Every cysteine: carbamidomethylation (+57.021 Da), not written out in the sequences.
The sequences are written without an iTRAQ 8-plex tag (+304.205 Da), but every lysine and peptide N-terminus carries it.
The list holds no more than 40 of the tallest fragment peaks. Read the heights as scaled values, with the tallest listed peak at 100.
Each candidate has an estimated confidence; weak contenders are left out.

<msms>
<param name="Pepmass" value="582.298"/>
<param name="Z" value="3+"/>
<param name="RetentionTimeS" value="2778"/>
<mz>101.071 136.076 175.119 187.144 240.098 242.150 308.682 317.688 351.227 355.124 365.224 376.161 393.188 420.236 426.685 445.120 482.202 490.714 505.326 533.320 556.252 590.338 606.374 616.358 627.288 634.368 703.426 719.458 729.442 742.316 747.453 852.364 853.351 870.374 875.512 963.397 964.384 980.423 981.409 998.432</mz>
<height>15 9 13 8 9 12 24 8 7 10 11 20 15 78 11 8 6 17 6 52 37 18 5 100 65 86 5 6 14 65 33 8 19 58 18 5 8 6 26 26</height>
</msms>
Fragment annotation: y1 +R at 175.119, y2 +W[Dioxidation] at 393.188, y3 +Y at 556.252, y4 +A at 627.288, y5 +D at 742.316, y6 +Q at 870.374, y7 +Q at 998.432, b1 +D at 420.236, b2 +I at 533.320, b3 +T at 634.368, b4 +L at 747.453, b5 +Q at 875.512, y2-NH3 at 376.161, y6-H2O at 852.364, y6-NH3 at 853.351, y6-H2O++ at 426.685, y7-H2O at 980.423, y7-NH3 at 981.409, y7-H2O++ at 490.714, b3-H2O at 616.358, b4-H2O at 729.442, a2 at 505.326, a3 at 606.374, a4 at 719.458, internal LQ at 242.150, immonium Q at 101.071, immonium Y at 136.076
Call: DITLQQDAYW[Dioxidation]R
Confidence in the match: good
Close rivals: none
Mods: dioxidation on W10 | Monoisotopic mass: 1743.8735 Da | Explained intensity: 86% | Bond coverage: 10 of 10 | Measured neutral mass: 1743.872 Da | Order taken from the database: none

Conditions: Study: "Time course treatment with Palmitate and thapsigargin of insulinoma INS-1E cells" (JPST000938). Sample source (organism): Rattus rattus. Experimental condition: material: INS-1E insulinoma cells; strain: INS-1E. Digestion protease: trypsin. Instrument: LTQ Orbitrap Velos; fragmentation: HCD.